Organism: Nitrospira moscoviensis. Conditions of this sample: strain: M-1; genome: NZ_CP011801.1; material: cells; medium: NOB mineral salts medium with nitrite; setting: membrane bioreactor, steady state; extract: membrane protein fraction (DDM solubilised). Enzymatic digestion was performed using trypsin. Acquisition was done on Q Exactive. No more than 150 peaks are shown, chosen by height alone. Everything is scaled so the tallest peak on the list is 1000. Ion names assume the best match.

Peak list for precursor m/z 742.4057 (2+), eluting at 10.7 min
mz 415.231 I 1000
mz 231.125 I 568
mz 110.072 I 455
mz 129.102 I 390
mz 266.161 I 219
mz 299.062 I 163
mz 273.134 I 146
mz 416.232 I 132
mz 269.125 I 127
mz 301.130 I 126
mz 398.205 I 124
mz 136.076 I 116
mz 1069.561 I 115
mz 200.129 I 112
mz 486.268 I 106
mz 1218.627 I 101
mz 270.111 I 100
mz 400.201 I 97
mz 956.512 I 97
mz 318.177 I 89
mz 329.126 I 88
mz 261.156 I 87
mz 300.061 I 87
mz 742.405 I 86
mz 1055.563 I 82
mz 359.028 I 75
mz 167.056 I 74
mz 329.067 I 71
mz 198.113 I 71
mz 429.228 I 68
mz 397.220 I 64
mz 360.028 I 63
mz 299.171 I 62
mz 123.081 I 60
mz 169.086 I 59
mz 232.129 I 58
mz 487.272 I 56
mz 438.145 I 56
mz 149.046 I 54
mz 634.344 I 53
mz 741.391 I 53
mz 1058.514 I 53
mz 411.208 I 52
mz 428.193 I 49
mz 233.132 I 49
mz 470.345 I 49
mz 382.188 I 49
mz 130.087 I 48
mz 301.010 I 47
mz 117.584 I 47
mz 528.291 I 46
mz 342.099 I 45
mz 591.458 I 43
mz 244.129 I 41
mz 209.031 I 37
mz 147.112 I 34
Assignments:
y1 +K 147.11
y2 +N 261.16
y3 +G 318.18
y4 +P 415.23
y5 +A 486.27
y10 956.51
y12 +YV 1218.63
b2 +KH 266.16
b3 +Y 429.23
b4 +V 528.29
b10 1069.56
y1-18 129.10
y1-17 130.09
y2-17 244.13
y4-18 397.22
y4-17 398.21
b3-18 411.21
precursor^2+ 742.41
internal PGN 269.13
internal HY-28 273.13
internal ANL 299.17
internal HY 301.13
internal HYV 400.20
imm(H) 110.07
imm(Y) 136.08
y4 M+1 416.23
y5 M+1 487.27
Peptide: KHYVTAANLAPGNK [almost certain]
Modified residues: none | Mass error: +1.7 ppm | Explained intensity: 63% | Bond coverage: 8 of 13 | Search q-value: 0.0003 | Observed mass: 1482.797 Da | Order taken from the database: K1-H2, T5-L9